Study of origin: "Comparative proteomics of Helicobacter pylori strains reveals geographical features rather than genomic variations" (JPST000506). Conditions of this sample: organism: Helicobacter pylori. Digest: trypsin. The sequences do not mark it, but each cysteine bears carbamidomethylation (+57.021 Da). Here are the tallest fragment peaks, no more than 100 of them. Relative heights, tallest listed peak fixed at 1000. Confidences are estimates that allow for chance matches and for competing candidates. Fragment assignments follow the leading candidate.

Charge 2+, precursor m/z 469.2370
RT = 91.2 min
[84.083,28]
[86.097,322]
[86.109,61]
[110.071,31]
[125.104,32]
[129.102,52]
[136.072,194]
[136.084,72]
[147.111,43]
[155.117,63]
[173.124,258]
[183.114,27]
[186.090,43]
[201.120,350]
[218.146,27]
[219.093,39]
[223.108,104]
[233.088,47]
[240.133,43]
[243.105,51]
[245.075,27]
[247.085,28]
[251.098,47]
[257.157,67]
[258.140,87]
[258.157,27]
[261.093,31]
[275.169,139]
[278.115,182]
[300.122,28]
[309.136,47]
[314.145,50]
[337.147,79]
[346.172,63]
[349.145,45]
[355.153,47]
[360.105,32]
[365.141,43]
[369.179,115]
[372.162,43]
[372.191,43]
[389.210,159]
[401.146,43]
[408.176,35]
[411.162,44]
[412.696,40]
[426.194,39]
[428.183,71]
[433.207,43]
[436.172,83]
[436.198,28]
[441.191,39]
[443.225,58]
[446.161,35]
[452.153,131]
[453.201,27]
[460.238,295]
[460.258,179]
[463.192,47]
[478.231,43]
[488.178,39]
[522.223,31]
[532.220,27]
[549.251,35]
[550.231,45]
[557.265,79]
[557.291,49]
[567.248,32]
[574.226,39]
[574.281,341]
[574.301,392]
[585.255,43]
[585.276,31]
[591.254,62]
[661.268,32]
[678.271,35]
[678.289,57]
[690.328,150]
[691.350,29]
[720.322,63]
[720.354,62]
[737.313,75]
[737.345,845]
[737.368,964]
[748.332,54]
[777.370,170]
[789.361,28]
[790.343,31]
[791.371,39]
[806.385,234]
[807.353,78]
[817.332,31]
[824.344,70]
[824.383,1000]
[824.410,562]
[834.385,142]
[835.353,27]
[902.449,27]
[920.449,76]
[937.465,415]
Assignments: y7 824.383, y6 737.368, precursor 937.465, y5 574.301, b2 201.120, immonium L/I 86.097, precursor-H2O²⁺ 460.238, y7-H2O 806.385, immonium Y 136.072, y4 460.258, y3 389.210, y2 275.169, y6²⁺ 369.179, y2-NH3 258.140, y5-NH3 557.265, y7-NH3 807.353, int(NANQ) 428.183, y2-H2O 257.157, b3-H2O 346.172, y6-NH3 720.322, y4-NH3 443.225, y1-H2O 129.102, int(NQ) 243.105, int(ANQ) 314.145, int(YNAN) 463.192, int(SYN) 365.141, y3-NH3 372.191, y1 147.111, b4 478.231, y7²⁺ 412.696, b7 791.371, b2-H2O 183.114
Top hit: LSYNANQK (prob. 99%)
Modified residues: none
Bonds covered: 7 of 7
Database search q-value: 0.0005
Species: Helicobacter pylori
Residues the ladder does not order: none